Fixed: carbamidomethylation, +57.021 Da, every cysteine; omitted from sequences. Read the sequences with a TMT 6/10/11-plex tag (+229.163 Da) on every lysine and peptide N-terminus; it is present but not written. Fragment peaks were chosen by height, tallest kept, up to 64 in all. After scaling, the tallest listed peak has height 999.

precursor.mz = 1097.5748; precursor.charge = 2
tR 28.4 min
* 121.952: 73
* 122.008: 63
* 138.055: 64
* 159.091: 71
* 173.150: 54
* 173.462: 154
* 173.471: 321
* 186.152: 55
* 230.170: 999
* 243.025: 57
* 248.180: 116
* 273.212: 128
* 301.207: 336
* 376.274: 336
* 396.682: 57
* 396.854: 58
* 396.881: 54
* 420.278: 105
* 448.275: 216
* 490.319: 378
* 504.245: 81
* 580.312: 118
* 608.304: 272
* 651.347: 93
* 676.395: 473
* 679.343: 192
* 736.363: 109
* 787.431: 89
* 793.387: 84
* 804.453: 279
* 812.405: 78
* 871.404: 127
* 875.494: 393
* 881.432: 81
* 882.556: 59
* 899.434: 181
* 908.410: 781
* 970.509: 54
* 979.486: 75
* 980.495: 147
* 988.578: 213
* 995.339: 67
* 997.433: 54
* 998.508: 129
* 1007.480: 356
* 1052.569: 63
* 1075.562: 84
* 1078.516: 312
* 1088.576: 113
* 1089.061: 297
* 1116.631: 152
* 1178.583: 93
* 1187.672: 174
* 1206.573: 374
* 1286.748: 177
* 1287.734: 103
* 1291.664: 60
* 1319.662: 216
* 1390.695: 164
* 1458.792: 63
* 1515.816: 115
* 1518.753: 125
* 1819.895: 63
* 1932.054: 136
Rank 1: AFCAGGDVAQLAQWNK
Estimated confidence: 99%
PTMs: only the fixed ones
Elemental formula: C92[13C]8H154N24[15N]2O27S
Matched intensity: 76%
Backbone bonds with an ion: 15 of 15
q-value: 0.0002
Taxon: Chaetomium thermophilum
Order not shown by the fragments: none
Identified fragments:
* 121.952: 73 n/a
* 122.008: 63 n/a
* 138.055: 64 n/a
* 159.091: 71 immonium W
* 173.150: 54 n/a
* 173.462: 154 n/a
* 173.471: 321 n/a
* 186.152: 55 n/a
* 230.170: 999 whole tag
* 243.025: 57 n/a
* 248.180: 116 n/a
* 273.212: 128 a1
* 301.207: 336 b1
* 376.274: 336 y1
* 396.682: 57 n/a
* 396.854: 58 n/a
* 396.881: 54 n/a
* 420.278: 105 a2
* 448.275: 216 b2
* 490.319: 378 y2
* 504.245: 81 n/a
* 580.312: 118 a3
* 608.304: 272 b3
* 651.347: 93 a4
* 676.395: 473 y3
* 679.343: 192 b4
* 736.363: 109 b5
* 787.431: 89 y4-NH3
* 793.387: 84 b6
* 804.453: 279 y4
* 812.405: 78 n/a
* 871.404: 127 n/a
* 875.494: 393 y5
* 881.432: 81 n/a
* 882.556: 59 n/a
* 899.434: 181 n/a
* 908.410: 781 b7
* 970.509: 54 n/a
* 979.486: 75 a8
* 980.495: 147 n/a
* 988.578: 213 y6
* 995.339: 67 n/a
* 997.433: 54 n/a
* 998.508: 129 n/a
* 1007.480: 356 b8
* 1052.569: 63 n/a
* 1075.562: 84 n/a
* 1078.516: 312 b9
* 1088.576: 113 precursor-H2O 2+
* 1089.061: 297 precursor-NH3 2+
* 1116.631: 152 y7
* 1178.583: 93 a10
* 1187.672: 174 y8
* 1206.573: 374 b10
* 1286.748: 177 y9
* 1287.734: 103 n/a
* 1291.664: 60 a11
* 1319.662: 216 b11
* 1390.695: 164 b12
* 1458.792: 63 y11
* 1515.816: 115 y12
* 1518.753: 125 b13
* 1819.895: 63 n/a
* 1932.054: 136 n/a

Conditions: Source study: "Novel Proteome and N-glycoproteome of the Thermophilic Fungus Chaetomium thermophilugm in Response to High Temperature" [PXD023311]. In terms of species, the sample is from Thermochaetoides thermophila. Conditions of this sample: strain: CGMCC 3.17990; material: mycelium; medium: CCM medium; time: 3 days growth; temperature: 30, 50 and 55 °C mixed in one TMT set; fraction: 15. Proteins were proteolysed with trypsin. Mass spectrometer: Q Exactive Plus. Fragmentation method: HCD.